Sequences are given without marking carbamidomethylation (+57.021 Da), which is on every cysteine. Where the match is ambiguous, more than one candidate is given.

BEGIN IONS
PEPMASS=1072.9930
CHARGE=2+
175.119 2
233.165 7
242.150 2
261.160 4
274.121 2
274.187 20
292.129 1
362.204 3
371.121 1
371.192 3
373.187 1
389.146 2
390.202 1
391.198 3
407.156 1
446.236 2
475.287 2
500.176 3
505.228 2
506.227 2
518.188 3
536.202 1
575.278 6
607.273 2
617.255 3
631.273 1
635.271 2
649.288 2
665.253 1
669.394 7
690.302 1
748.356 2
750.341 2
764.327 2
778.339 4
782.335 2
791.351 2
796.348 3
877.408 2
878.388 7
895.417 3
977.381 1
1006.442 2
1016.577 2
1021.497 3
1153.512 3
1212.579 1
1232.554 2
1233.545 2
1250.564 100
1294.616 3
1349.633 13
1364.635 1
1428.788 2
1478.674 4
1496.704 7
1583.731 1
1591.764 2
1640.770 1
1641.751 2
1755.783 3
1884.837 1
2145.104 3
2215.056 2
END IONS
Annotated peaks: 175.119: y1, 233.165: a2, 261.160: b2, 274.121: int(GSF-H2O), 274.187: y2, 292.129: int(GSF), 362.204: a3, 373.187: int(PFQ), 390.202: b3, 391.198: int(GSFV), 407.156: int(DGSF), 446.236: y4, 505.228: b4, 575.278: y5, 631.273: b6-H2O, 649.288: b6, 690.302: y6, 778.339: b7-H2O, 791.351: y7, 796.348: b7, 877.408: b8-H2O, 878.388: y8, 895.417: b8, 1006.442: y9, 1153.512: y10, 1232.554: y11-H2O, 1233.545: y11-NH3, 1250.564: y11, 1349.633: y12, 1496.704: y13, 1583.731: y14, 1640.770: y15, 1755.783: y16, 1884.837: y17
Possible peptides:
* FIEDGSFVPFQSTDEGDVR (99%)
Precursor error: +0.8 ppm
Intensity explained: 75%
Source protein: Ig-like domain-containing protein (NEMVEDRAFT_v1g80763, A7RGM1)
Position in protein: 470-488
Protein's organism: Nematostella vectensis
Precursor neutral mass: 2143.971 Da
Order taken from the database: F1-I2, G16-D17

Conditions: Taxonomy: Nematostella vectensis. For digestion, trypsin was used. Instrument for these spectra: Q Exactive. Fragment peaks have been charge-reduced to 1+ wherever their charge could be determined.